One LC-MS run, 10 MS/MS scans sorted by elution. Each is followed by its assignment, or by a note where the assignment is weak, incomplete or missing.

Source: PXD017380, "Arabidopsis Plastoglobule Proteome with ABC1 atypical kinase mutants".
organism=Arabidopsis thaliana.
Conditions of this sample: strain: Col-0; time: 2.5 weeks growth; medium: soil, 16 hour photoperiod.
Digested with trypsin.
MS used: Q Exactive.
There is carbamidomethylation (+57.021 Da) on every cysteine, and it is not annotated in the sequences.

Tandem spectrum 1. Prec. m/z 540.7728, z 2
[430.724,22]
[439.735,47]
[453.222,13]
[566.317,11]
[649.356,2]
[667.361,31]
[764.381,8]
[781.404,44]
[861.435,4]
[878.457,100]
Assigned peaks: 453.222 is y3 | 566.317 is y4 | 667.361 is y5 | 781.404 is y6 | 878.457 is y7 | 439.735 is y7++ | 649.356 is y5-H2O | 764.381 is y6-NH3 | 861.435 is y7-NH3 | 430.724 is y7-H2O++
Plausible peptides: {"AMPNTLMFR": "very strong, 99%"}

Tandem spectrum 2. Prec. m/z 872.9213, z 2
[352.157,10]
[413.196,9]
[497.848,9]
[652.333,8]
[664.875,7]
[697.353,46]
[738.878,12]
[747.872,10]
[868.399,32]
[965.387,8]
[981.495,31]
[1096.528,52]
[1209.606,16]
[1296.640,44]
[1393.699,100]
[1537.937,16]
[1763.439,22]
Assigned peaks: 652.333 is y5 | 868.399 is y7 | 981.495 is y8 | 1096.528 is y9 | 1209.606 is y10 | 1296.640 is y11 | 1393.699 is y12 | 697.353 is y12++ | 747.872 is y13++ | 352.157 is b3 | 738.878 is y13-H2O++
Plausible peptides: {"SYTPSLDLSEEQFTK": "very strong, 99%"}

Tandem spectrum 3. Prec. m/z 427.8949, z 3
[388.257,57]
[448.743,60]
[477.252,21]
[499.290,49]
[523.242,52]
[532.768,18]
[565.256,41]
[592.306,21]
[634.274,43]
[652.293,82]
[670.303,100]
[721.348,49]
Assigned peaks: 388.257 is y3 | 670.303 is y5 | 448.743 is y7++ | 477.252 is y8++ | 499.290 is b5 | 652.293 is y5-H2O | 532.768 is y9-NH3++
Plausible peptides: {"TVQGLIEELQK plus an aluminium ion in place of three protons (+23.958 Da), site not determined": "strong, 90%"}

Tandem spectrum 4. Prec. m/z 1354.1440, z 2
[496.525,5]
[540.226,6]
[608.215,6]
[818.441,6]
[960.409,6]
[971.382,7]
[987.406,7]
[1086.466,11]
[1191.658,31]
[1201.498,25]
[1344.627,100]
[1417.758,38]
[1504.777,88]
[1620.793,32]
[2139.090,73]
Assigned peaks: 818.441 is y7 | 1191.658 is y10 | 1417.758 is y12 | 1504.777 is y13 | 987.406 is b9 | 1086.466 is b10 | 1201.498 is b11 | 608.215 is b6-NH3 | 1344.627 is precursor-NH3++
Plausible peptides: {"NDNSHGTNFVDSPEPIYGTQFLPR isolated at M+2": "strong, 90%"}

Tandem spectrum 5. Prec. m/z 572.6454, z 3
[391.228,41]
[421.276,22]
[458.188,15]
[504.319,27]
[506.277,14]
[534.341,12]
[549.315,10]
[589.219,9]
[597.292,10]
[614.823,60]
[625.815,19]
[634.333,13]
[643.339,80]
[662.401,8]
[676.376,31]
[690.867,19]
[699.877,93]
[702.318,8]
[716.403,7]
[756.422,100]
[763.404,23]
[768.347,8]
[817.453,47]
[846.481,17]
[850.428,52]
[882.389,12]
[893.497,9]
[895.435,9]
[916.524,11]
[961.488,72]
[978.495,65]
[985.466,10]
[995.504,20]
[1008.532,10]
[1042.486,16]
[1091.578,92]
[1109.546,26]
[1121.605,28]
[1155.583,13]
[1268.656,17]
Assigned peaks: 676.376 is y6 | 763.404 is y7 | 850.428 is y8 | 978.495 is y9 | 1091.578 is y10 | 614.823 is y11++ | 643.339 is y12++ | 699.877 is y13++ | 756.422 is y14++ | 634.333 is y12-H2O++ | 690.867 is y13-H2O++
Plausible peptides: {"GFLLGHLQSSGLDFPK": "very strong, 98%"}

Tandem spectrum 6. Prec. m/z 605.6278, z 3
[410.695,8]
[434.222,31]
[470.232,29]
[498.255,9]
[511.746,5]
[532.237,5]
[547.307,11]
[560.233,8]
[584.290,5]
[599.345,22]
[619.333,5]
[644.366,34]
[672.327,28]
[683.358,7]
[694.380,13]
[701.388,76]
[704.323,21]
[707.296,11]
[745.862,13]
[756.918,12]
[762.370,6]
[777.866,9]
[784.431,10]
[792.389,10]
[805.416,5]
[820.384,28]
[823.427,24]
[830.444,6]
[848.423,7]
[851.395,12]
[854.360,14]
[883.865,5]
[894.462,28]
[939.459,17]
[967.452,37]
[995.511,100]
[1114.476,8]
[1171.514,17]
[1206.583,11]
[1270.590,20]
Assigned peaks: 434.222 is y4 | 547.307 is y5 | 644.366 is y6 | 701.388 is y7 | 848.423 is y8 | 995.511 is y9 | 498.255 is y9++ | 1270.590 is y11 | 704.323 is y12++ | 777.866 is y13++ | 851.395 is y14++ | 820.384 is b6 | 410.695 is b6++ | 967.452 is b7 | 1114.476 is b8 | 1171.514 is b9 | 1206.583 is y11-CH4SO | 672.327 is y12-CH4SO++ | 745.862 is y13-CH4SO++ | 584.290 is b5-H2O | 792.389 is a6 | 939.459 is a7
Plausible peptides: {"IFFHGW[+31.9898]FM[+15.9949]GPLTEGK": "strong, 90%"}

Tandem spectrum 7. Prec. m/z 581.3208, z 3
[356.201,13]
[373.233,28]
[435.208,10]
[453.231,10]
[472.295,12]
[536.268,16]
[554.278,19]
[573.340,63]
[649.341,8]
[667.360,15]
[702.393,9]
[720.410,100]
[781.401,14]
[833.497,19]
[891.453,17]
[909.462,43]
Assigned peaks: 472.295 is y4 | 573.340 is y5 | 720.410 is y6 | 833.497 is y7 | 453.231 is b3 | 554.278 is b4 | 667.360 is b5 | 781.401 is b6 | 909.462 is b7 | 356.201 is y3-NH3 | 702.393 is y6-H2O | 536.268 is b4-H2O | 649.341 is b5-H2O | 891.453 is b7-H2O
Plausible peptides: {"HW[+15.9949]ITINQLFTVPTR": "weak, 50%", "H[+15.9949]WITINQLFTVPTR": "very weak, 25%", "another sequence or form": "very weak, 25%"}
Positional isomers that this scan does not fully resolve.

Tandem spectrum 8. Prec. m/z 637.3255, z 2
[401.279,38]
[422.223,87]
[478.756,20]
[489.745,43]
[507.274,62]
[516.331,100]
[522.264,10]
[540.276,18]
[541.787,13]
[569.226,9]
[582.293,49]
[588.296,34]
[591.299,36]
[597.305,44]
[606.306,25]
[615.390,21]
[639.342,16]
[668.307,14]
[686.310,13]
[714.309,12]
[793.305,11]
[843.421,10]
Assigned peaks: 401.279 is y3 | 540.276 is y4 | 639.342 is y5 | 843.421 is y7 | 422.223 is y7++ | 478.756 is y8++ | 522.264 is y4-H2O
Plausible peptides: {"ESTLGFVDLLR with an aluminium ion in place of three protons (+23.958 Da); the site is not settled": "strong, 90%"}

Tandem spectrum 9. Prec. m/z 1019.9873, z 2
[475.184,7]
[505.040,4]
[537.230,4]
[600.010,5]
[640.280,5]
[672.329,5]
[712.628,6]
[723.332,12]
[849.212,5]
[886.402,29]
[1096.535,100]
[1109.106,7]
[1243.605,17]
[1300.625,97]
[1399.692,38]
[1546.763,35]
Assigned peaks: 723.332 is y5 | 886.402 is y6 | 1096.535 is y8 | 1243.605 is y9 | 1300.625 is y10 | 1399.692 is y11 | 1546.763 is y12 | 640.280 is b5
Plausible peptides: {"NYSQFVGFPIYTW[+31.9898]QEK": "very weak, 35%", "another sequence or form": "moderate, 65%"}

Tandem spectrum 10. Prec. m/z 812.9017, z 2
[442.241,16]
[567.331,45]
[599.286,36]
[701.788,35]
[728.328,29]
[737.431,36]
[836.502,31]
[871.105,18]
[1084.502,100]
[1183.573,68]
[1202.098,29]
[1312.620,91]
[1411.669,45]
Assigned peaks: 599.286 is y4 | 728.328 is y5 | 1084.502 is y8 | 1183.573 is y9 | 1312.620 is y10 | 1411.669 is y11
Plausible peptides: {"VNVEVDQIESW[+31.9898]FK": "strong, 85%", "another sequence or form": "very weak, 15%"}